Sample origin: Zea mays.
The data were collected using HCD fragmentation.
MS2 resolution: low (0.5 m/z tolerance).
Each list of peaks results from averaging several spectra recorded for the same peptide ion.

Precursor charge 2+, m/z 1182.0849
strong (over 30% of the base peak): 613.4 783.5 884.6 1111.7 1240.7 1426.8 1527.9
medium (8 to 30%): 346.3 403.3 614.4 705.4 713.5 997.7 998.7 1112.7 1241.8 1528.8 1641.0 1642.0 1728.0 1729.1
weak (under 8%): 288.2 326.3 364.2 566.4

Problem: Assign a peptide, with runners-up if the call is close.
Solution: {"YAESGGASLTWENLTAVLPGGGGR": "secure"}

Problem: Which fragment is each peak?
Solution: 613.4 = y7; 1527.9 = y15; 884.6 = y10; 1426.8 = y14; 783.5 = y9; 1111.7 = y12; 1240.7 = y13; 1528.8 = y15 iso1; 614.4 = y7 iso1; 1241.8 = y13 iso1; 1728.0 = y17; 1112.7 = y12 iso1; 1641.0 = y16; 997.7 = y11; 403.3 = y5; 1729.1 = y17 iso1; 705.4 = b8-H2O; 998.7 = y11 iso1; 346.3 = y4; 1642.0 = y16 iso1; 364.2 = b3

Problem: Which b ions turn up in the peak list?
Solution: b3.

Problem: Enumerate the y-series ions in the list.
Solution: y4, y5, y7, y9, y10, y11, y12, y13, y14, y15, y16 and y17.

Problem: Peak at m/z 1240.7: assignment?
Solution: Assignment for m/z 1240.7: y13, i.e. the last 13 residues (ENLTAVLPGGGGR), charge 1+.